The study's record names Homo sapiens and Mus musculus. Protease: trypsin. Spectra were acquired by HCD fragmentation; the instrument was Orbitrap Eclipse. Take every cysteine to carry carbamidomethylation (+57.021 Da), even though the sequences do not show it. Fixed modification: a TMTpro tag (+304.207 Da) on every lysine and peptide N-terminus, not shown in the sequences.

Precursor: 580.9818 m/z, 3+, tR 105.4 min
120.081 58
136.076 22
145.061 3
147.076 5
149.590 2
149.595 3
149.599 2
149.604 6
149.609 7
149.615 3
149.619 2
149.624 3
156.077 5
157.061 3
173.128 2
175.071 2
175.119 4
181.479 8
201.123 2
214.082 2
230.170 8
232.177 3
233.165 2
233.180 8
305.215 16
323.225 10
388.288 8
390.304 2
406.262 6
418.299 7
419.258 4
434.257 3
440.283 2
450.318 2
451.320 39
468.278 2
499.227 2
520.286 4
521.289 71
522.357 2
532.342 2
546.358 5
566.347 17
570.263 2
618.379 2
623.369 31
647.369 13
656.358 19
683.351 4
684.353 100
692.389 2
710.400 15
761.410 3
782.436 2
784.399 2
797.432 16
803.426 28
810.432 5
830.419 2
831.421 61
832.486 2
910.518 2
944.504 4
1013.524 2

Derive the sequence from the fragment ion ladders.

Given a precursor m/z of 580.9818 and a charge of 3+, the neutral mass equals 1739.924 Da.

The y series goes from the C-terminus, and its starting value is water plus a proton (19.018):
y1 451.320: +432.302 = K(+304.21)
y2 566.347: +115.027 = D
y3 623.369: +57.022 = G
y4 710.400: +87.031 = S
y5 797.432: +87.032 = S
y6 910.518: +113.086 = L/I
From the end of the y ladder to the whole peptide (MH+): 830.41 = unidentified residues

b series, N-terminal residue first, counted from a proton (1.007):
b1 406.262: +405.255 = T with the terminal +304.21
b2 521.289: +115.027 = D
b3 684.353: +163.064 = Y
b4 831.421: +147.068 = F
b5 944.504: +113.083 = L/I

With a calculated mass of 1739.923 Da, TDYFLSSGDK is the matched peptide. Caveat: nothing in these steps tells L from I.

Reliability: 0.99
Peak assignments: 120.081: imm F | 136.076: imm Y | 145.061: internal SG | 147.076: internal SS-CO | 157.061: internal SS-H2O | 173.128: internal LS-CO | 175.071: internal SS | 201.123: internal LS | 305.215: tag ion | 406.262: b1+ | 451.320: y1+ | 520.286: y7-H2O++ | 521.289: b2+ | 566.347: y2+ | 623.369: y3+ | 656.358: a3+ | 684.353: b3+ | 692.389: y4-H2O+ | 710.400: y4+ | 797.432: y5+ | 803.426: a4+ | 831.421: b4+ | 910.518: y6+ | 944.504: b5+ | 1013.524: b6-H2O+